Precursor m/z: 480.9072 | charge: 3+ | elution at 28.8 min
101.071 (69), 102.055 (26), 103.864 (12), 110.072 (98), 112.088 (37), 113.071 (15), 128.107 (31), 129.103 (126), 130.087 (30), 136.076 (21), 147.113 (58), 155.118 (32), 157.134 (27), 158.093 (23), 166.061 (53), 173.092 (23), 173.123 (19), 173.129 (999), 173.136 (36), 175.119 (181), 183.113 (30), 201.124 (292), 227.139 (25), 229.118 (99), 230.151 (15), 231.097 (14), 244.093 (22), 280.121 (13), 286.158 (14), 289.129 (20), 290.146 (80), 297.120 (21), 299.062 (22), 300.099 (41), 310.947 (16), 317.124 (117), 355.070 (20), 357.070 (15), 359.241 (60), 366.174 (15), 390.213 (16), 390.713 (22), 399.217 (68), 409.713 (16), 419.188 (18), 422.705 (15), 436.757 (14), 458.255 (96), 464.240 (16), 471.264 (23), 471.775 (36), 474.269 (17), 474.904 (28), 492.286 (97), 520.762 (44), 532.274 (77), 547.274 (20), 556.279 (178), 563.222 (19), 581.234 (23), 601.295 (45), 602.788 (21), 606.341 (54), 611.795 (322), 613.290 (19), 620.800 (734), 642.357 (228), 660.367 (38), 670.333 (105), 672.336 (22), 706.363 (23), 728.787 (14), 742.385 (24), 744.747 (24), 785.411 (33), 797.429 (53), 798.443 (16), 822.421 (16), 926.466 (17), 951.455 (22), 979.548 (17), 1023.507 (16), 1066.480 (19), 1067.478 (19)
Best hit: TVEANEHKIEDR
Certainty: near certain
Also possible: nothing close
Modified residues: none
Molecular formula: C59H97N19O23
Calculated mass: 1439.7005 Da
Matched intensity: 68%
Bond coverage: 11 of 11
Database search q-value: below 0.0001
Observed mass: 1439.700 Da
Identified fragments: 173.129 -> a(2); 620.800 -> y(10)^2; 611.795 -> y(10)-H2O^2; 201.124 -> b(2); 642.357 -> y(5)-H2O; 175.119 -> y(1); 556.279 -> y(9)^2; 670.333 -> y(11)^2; 229.118 -> internal VE; 110.072 -> H immonium; 290.146 -> y(2); 532.274 -> y(4); 399.217 -> y(6)^2; 797.429 -> y(6); 520.762 -> y(8)^2; 660.367 -> y(5); 112.088 -> R-NH3 immonium; 183.113 -> b(2)-H2O; 474.904 -> p-H2O^3; 102.055 -> E immonium; 158.093 -> y(1)-NH3; 244.093 -> internal NE; 547.274 -> y(9)-H2O^2; 419.188 -> y(3); 926.466 -> y(7); 390.213 -> y(6)-H2O^2

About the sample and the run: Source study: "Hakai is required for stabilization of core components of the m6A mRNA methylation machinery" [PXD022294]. The sample is from Drosophila melanogaster. Sample details: strain: S2R+; material: cells; genotype: control knockdown (lacZ dsRNA). The protease here was trypsin. The spectra come from Q Exactive Plus, and fragmentation was by HCD.